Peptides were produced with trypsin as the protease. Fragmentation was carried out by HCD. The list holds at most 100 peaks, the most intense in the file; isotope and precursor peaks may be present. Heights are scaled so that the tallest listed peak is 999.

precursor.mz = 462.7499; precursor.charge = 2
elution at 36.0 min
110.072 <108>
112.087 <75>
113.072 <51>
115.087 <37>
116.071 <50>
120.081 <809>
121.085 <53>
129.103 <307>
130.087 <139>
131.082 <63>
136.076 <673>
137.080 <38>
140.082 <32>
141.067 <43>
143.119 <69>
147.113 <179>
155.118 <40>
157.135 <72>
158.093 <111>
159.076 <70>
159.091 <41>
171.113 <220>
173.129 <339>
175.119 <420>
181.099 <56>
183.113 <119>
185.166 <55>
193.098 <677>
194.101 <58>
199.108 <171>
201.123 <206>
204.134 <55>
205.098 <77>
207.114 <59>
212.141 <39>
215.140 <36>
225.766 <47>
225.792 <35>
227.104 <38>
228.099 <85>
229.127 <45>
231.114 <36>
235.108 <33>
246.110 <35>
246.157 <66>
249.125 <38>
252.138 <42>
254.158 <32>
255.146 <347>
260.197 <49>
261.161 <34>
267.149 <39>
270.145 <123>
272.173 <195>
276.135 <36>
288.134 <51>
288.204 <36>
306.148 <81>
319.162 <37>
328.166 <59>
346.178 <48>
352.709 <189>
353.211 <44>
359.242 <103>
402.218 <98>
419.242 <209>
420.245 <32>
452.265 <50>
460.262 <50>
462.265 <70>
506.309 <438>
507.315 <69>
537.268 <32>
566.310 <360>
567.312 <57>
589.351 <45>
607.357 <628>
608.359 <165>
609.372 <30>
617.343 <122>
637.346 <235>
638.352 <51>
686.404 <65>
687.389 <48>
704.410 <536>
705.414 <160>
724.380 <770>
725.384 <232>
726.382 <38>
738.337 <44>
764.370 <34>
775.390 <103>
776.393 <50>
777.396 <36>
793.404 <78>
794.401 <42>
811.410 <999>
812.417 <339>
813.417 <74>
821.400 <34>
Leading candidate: ISSAFFPR (weak); alternatively LSSAFFPR (weak)
Mass alone cannot separate the I and L versions.
Matched peaks, assuming the first: 811.41 [y7+], 120.08 [immonium F], 724.38 [y6+], 175.12 [y1+], 566.31 [y4+], 255.15 [y2-NH3+], 812.42 [y7+ M+1], 173.13 [a2+], 637.35 [y5+], 725.38 [y6+ M+1], 419.24 [y3+], 201.12 [b2+], 272.17 [y2+], 270.15 [b3-H2O+], 183.11 [b2-H2O+], 158.09 [y1-NH3+], 402.22 [y3-NH3+], 228.10 [internal SSA-H2O], 306.15 [internal SAF], 793.40 [y7-H2O+], 112.09 [immonium R-NH3], 813.42 [y7+ M+2], 159.08 [internal SA], 131.08 [internal SA-CO], 567.31 [y4+ M+1], 121.09 [immonium F M+1], 638.35 [y5+ M+1], 288.13 [internal SAF-H2O], 141.07 [internal SA-H2O], 794.40 [y7-H2O+ M+1], 726.38 [y6+ M+2], 246.11 [internal SSA], 420.25 [y3+ M+1]